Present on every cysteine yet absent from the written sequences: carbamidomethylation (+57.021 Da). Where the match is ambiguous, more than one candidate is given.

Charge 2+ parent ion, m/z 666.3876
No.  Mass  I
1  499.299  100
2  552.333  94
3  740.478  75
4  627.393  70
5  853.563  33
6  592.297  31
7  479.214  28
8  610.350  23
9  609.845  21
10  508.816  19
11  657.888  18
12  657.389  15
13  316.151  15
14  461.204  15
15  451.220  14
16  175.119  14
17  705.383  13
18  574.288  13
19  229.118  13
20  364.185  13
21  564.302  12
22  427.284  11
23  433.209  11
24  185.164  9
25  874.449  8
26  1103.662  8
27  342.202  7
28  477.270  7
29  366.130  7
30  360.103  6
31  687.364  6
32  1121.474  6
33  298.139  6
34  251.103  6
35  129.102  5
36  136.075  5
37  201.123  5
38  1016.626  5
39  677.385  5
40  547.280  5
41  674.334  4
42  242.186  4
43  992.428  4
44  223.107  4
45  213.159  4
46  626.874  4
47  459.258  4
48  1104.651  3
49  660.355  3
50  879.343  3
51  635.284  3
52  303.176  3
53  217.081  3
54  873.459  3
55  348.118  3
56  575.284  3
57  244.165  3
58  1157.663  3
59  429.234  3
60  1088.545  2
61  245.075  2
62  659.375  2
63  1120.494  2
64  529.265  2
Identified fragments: 175.119 [y1+] | 303.176 [y2+] | 499.299 [y4+] | 627.393 [y5+] | 740.478 [y6+] | 853.563 [y7+] | 427.284 [y7++] | 1016.626 [y8+] | 508.816 [y8++] | 1103.662 [y9+] | 552.333 [y9++] | 609.845 [y10++] | 229.118 [b2+] | 316.151 [b3+] | 479.214 [b4+] | 592.297 [b5+] | 705.383 [b6+] | 1157.663 [b10+] | 298.139 [b3-H2O+] | 461.204 [b4-H2O+] | 574.288 [b5-H2O+] | 201.123 [a2+] | 451.220 [a4+] | 564.302 [a5+] | 677.385 [a6+] | 657.389 [parent-H2O++] | 223.107 [internal-SY-CO] | 242.186 [internal-LK] | 251.103 [internal-SY] | 348.118 [internal-DSY-H2O] | 364.185 [internal-SYL] | 366.130 [internal-DSY] | 477.270 [internal-SYLL] | 136.075 [Imm-Y] | 610.350 [y10++ isotope] | 657.888 [parent-H2O++ isotope]
Leading candidate: LDSYLLKPVQR, high, 99%
Mods: none; Elemental formula: C61H102N16O17; Error: -0.2 ppm; Neutral mass: 1330.761 Da

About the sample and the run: The sample: run type: standard. Peptide fragmentation: HCD. Material: synthetic peptides.